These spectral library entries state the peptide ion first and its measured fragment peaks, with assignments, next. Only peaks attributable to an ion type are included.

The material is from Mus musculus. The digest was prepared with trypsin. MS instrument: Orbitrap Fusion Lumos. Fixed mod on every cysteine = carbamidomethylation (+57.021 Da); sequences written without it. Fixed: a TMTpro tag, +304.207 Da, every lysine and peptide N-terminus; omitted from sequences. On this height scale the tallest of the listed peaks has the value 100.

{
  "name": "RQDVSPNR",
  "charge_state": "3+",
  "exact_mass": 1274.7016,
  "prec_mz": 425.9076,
  "masses": [175.119, 572.315, 305.214, 704.401, 473.246, 386.215, 369.188, 815.400, 890.502, 687.375, 158.092, 687.341, 112.087, 1275.712, 456.220, 803.470, 272.135, 798.374, 862.506],
  "heights": [100, 76, 73, 59, 56, 43, 40, 33, 28, 26, 25, 22, 19, 18, 16, 15, 14, 14, 14],
  "annotation": ["y1", "y5", "whole tag", "b3", "y4", "y3", "y3-NH3", "y7", "b5", "b3-NH3", "y1-NH3", "y6", "imm R-NH3", "p", "y4-NH3", "b4", "y2-NH3", "y7-NH3", "a5"]
}
ID confidence: 99%

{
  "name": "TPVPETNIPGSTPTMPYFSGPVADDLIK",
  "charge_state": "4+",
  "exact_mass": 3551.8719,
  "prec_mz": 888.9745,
  "masses": [602.383, 451.319, 564.403, 406.262, 1043.568, 1156.651, 574.388, 310.138, 442.193, 305.214, 227.102, 978.578, 677.488, 828.477, 136.075, 261.123, 169.133, 907.540, 233.128, 199.107, 792.515, 1318.751, 120.080, 555.276, 1231.718, 155.081, 1174.698, 929.526, 408.189, 181.097, 328.150, 197.128, 343.160, 1128.659],
  "heights": [100, 65, 31, 26, 26, 20, 18, 18, 14, 13, 13, 12, 11, 11, 11, 10, 9, 9, 8, 8, 7, 7, 6, 6, 6, 6, 4, 4, 4, 4, 4, 4, 4, 3],
  "annotation": ["b3", "y1", "y2", "b1", "b7", "b8", "a3", "PET-H2O internal", "PETN internal", "whole tag", "PE internal", "y6", "y3", "b5", "imm Y", "PY internal", "PV-CO internal", "y5", "PY-CO internal", "TP internal", "y4", "y10", "imm F", "PETNI internal", "y9", "PG internal", "y8", "b6", "PYF internal", "TP-H2O internal", "PET internal", "PV internal", "PGST internal", "a8"]
}
ID confidence: 99%

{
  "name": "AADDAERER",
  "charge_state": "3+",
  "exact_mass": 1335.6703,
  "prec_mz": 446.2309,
  "masses": [660.342, 175.119, 775.369, 376.251, 572.278, 643.315, 305.214, 944.405, 443.236, 677.342, 562.315, 758.341, 304.161, 230.635, 873.370, 1336.678, 158.092, 286.151, 112.087],
  "heights": [100, 63, 51, 28, 26, 25, 25, 25, 22, 20, 20, 18, 18, 17, 16, 12, 12, 11, 10],
  "annotation": ["y5", "y1", "y6", "b1", "y4-NH3", "y5-NH3", "whole tag", "y8-NH3", "y3-NH3", "b4", "b3", "y6-NH3", "y2", "y3++", "y7-NH3", "p", "y1-NH3", "y2-H2O", "imm R-NH3"]
}
ID confidence: 99%

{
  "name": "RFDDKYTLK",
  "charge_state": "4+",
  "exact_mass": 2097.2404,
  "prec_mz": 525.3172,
  "masses": [451.319, 838.437, 723.410, 305.214, 136.076, 695.418, 564.403, 665.451, 1253.711, 120.081, 630.911],
  "heights": [100, 53, 34, 33, 31, 30, 18, 16, 13, 11, 9],
  "annotation": ["y1", "b4", "b3", "whole tag", "imm Y", "a3", "y2", "y3", "b5-NH3", "imm F", "y5++"]
}
ID confidence: 99%

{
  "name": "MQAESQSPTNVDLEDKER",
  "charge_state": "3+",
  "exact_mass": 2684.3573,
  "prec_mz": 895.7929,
  "masses": [1093.614, 1619.851, 736.463, 564.313, 436.254, 764.391, 635.349, 1208.640, 175.118, 1706.881, 1066.514, 305.214, 851.489, 851.424, 2685.358, 979.480, 408.259, 1421.750, 1307.709, 1048.502, 1522.799, 1921.970, 833.412, 961.471, 216.097, 536.318, 980.531, 951.486, 719.435, 1038.516, 1191.614, 313.150, 329.145, 736.397, 200.102, 834.463, 607.355, 198.087, 199.107, 295.139, 527.246, 1602.835, 304.161],
  "heights": [100, 82, 75, 69, 68, 63, 51, 43, 35, 34, 32, 32, 30, 29, 28, 26, 24, 19, 18, 15, 13, 12, 12, 12, 11, 10, 10, 10, 10, 10, 10, 8, 8, 8, 7, 7, 6, 6, 6, 6, 5, 5, 5],
  "annotation": ["y6", "y11", "y3", "b2", "b1", "b4", "b3", "y7", "y1", "y12", "b7", "whole tag", "y4", "b5", "p", "b6", "a1", "y9", "y8", "b7-H2O", "y10", "y14", "b5-H2O", "b6-H2O", "SQ internal", "a2", "y5", "a6", "y3-NH3", "a7", "b16++", "QSP internal", "QAE internal", "a4", "QA internal", "y4-NH3", "a3", "SQ-H2O internal", "PT internal", "QSP-H2O internal", "PTNVD internal", "y11-NH3", "y2"]
}
ID confidence: 99%